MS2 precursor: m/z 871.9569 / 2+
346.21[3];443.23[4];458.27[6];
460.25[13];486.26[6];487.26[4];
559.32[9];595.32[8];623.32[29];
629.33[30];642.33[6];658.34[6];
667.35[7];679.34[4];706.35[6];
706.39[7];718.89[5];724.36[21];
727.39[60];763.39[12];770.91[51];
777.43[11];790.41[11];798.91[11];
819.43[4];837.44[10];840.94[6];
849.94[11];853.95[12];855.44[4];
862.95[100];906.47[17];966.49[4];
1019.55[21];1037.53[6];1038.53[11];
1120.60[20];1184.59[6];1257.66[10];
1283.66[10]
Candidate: TTSPVHTIEAFVNQAK
Confidence: 99%
Elemental formula: C77H123N21O25
Calculated mass: 1741.8999 Da
Intensity explained: 85%
Cleavages seen: 13 of 15
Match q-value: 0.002
Assigned peaks: [(346.21, "y3"), (443.23, "y4-NH3"), (460.25, "y4"), (486.26, "b5"), (559.32, "y5"), (595.32, "a6"), (623.32, "b6"), (629.33, "y11^2"), (642.33, "b12^2"), (706.35, "b7-H2O"), (706.39, "y6"), (724.36, "b7"), (727.39, "y13^2"), (763.39, "b14^2"), (770.91, "y14^2"), (777.43, "y7"), (798.91, "b15^2"), (819.43, "b8-H2O"), (837.44, "b8"), (862.95, "parent-H2O^2"), (906.47, "y8"), (966.49, "b9"), (1019.55, "y9"), (1037.53, "b10"), (1120.60, "y10"), (1184.59, "b11"), (1257.66, "y11"), (1283.66, "b12")]

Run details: Material from Pseudomonas putida was analysed. Digested with trypsin. The data come from Bruker Daltonics timsTOF series.